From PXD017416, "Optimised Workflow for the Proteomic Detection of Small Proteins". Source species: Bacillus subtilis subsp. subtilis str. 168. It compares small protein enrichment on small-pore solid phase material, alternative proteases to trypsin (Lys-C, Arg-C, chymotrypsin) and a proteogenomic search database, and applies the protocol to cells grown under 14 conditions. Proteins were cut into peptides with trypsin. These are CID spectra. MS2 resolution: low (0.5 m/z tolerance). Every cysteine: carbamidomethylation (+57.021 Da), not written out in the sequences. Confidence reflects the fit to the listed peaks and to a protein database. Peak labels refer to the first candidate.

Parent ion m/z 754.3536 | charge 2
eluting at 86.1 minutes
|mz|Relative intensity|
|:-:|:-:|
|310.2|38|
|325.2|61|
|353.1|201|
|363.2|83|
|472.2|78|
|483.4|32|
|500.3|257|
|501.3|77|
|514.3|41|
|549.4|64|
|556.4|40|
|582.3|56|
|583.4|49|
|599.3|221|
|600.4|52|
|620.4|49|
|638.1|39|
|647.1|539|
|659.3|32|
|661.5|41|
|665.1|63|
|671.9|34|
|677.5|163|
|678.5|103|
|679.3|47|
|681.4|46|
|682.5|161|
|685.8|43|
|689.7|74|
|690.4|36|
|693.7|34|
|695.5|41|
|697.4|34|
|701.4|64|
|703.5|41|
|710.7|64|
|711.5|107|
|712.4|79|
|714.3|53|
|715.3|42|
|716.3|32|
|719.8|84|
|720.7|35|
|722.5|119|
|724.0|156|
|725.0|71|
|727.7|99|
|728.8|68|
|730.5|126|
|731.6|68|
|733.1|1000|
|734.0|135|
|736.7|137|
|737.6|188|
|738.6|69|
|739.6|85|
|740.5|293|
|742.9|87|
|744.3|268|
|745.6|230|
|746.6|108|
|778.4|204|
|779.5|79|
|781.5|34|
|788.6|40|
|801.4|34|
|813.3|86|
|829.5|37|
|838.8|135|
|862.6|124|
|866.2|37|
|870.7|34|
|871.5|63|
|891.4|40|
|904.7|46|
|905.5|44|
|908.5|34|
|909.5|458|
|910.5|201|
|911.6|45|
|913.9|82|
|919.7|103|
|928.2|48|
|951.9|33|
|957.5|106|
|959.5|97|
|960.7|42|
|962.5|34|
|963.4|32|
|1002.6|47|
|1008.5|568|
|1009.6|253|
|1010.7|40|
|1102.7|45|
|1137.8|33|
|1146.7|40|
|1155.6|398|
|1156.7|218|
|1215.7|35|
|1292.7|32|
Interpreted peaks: 325.2 (a3), 353.1 (b3), 363.2 (y3), 472.2 (a4), 500.3 (b4), 501.3 (b4 isotope), 549.4 (y4), 599.3 (b5), 600.4 (b5 isotope), 620.4 (y5), 647.1 (y11 2+), 659.3 (y6-H2O), 677.5 (y6), 682.5 (y12 2+), 730.5 (b6), 731.6 (b6 isotope), 745.6 (precursor-H2O 2+), 778.4 (y7), 779.5 (y7 isotope), 891.4 (y8-H2O), 909.5 (y8), 910.5 (y8 isotope), 959.5 (b9), 1008.5 (y9), 1009.6 (y9 isotope), 1155.6 (y10), 1156.7 (y10 isotope), 1292.7 (y11)
Candidates: {"[Carbamyl]-TAHFVMTGAWSEK": "high"}
PTMs: carbamylation on the N-terminus | Bond coverage: 10 of 12 | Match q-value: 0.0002 | Protein match: Phosphoserine aminotransferase (serC, P80862) | Order taken from the database: S11-K13